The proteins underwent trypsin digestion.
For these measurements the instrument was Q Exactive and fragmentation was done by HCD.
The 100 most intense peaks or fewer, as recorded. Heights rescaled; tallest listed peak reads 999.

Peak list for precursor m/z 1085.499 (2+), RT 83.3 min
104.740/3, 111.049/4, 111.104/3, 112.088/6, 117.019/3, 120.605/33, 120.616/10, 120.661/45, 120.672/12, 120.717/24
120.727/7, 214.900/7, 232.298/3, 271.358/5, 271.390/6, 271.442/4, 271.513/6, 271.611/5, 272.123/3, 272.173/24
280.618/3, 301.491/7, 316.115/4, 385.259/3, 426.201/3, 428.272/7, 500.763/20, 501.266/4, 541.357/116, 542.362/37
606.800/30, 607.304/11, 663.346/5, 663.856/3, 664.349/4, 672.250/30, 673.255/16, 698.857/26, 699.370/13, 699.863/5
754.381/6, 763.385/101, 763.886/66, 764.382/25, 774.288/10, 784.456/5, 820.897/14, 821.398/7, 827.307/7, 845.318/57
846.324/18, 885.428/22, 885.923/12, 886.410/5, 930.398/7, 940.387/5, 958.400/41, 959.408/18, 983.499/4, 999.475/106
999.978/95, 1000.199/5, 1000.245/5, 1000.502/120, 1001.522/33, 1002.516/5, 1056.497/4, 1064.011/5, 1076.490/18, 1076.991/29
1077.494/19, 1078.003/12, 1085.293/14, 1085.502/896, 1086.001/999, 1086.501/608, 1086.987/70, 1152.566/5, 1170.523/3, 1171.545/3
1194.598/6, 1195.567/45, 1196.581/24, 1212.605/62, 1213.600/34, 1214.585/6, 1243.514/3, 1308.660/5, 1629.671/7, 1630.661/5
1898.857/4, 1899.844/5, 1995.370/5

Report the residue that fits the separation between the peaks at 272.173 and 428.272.
The match is arginine (R): gap 156.099, residue mass 156.101.

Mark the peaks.
1086.001 is parent++ 13C; 1085.502 is parent++; 1086.501 is parent++ 13C2; 1000.502 is y8; 541.357 is y4; 999.475 is y17++; 763.385 is y13++; 999.978 is y17++ 13C; 763.886 is y13++ 13C; 1212.605 is y10; 845.318 is b8; 1195.567 is y10-NH3; 958.400 is b9; 542.362 is y4 13C; 1213.600 is y10 13C; 672.250 is internal PDSEQD; 606.800 is y10++; 1076.991 is parent-NH3++; 698.857 is y12++; 764.382 is y13++ 13C2; 272.173 is y2; 1196.581 is y10-NH3 13C; 885.428 is y15++; 1077.494 is parent-NH3++ 13C; 1076.490 is parent-H2O++; 959.408 is b9 13C; 846.324 is b8 13C; 673.255 is internal PDSEQD 13C; 820.897 is y14++; 1078.003 is parent-NH3++ 13C2; 885.923 is y15++ 13C; 607.304 is y10++ 13C; 774.288 is b7; 827.307 is b8-H2O; 821.398 is y14++ 13C; 1629.671 is b15; 428.272 is y3; 754.381 is y13-H2O++; 1194.598 is y10-H2O; 112.088 is immonium R-NH3; 940.387 is b9-H2O; 1899.844 is b17 13C; 663.346 is y11++; 784.456 is y6; 1630.661 is b15 13C; 1308.660 is y11-NH3; 1898.857 is b17; 983.499 is y8-NH3; 316.115 is internal DEA; 272.123 is b3

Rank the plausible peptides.
1) GDVEEDEAIPDSEQDIRPR [very strong]

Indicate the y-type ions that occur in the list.
y2, y3, y4, y6, y8, y10, y11, y12, y13, y14, y15 and y17.

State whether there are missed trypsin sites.
There are none.

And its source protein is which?
Transportin-1 (TNPO1, A0A8V0YCW3, Gallus gallus), residues 326 to 344 (other genes whose proteins hold it: 1).

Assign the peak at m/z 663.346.
The ion at m/z 663.346 is y11++, corresponding to the last 11 residues (IPDSEQDIRPR), charge 2+.